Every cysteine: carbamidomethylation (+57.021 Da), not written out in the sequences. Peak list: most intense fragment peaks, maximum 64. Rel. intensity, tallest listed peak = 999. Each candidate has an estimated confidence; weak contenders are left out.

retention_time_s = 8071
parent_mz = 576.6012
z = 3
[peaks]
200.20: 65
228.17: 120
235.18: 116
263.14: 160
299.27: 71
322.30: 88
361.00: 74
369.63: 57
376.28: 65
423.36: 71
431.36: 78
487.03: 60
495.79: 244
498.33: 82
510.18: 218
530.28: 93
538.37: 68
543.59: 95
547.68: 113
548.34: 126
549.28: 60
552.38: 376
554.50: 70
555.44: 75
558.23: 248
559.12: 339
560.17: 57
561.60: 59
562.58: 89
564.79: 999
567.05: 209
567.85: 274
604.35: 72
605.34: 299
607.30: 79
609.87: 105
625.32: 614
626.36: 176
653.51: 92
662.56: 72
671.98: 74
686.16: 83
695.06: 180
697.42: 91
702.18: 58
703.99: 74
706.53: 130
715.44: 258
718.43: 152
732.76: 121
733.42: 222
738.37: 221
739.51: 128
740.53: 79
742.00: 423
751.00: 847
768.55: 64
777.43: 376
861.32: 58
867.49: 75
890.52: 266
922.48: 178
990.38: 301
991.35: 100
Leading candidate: NLASSMEQELDSTFR (near certain, 99%)
Mods: none
Elemental formula: C71H114N20O28S
Calculated mass: 1726.7832 Da
Matched intensity: 52%
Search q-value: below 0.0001
Taxon: Magallana gigas
Neutral mass: 1726.782 Da
Marked peaks:
a2	200.20
b2	228.17
b3	299.27
y2	322.30
y3	423.36
b8^2+	431.36
b9^2+	495.79
y8^2+	498.33
y4	510.18
b10^2+	552.38
b6	604.35
y5-H2O	607.30
b11^2+	609.87
y5	625.32
y5 13C	626.36
b12^2+	653.51
y11^2+	671.98
b13^2+	703.99
y12^2+	715.44
b7	733.42
y6	738.37
y6 13C	739.51
y13-H2O^2+	742.00
y13^2+	751.00
b14^2+	777.43
b8	861.32
y7	867.49
b9	990.38
b9 13C	991.35

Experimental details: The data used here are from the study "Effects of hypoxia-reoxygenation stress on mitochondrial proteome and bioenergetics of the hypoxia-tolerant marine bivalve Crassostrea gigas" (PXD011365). Sample species: Magallana gigas. Experimental condition: material: gill mitochondria; extract: phosphoprotein-enriched mitochondrial proteins. The sample was digested using trypsin. How were the ions fragmented? By CID. Fragment m/z values are accurate only to about 0.5.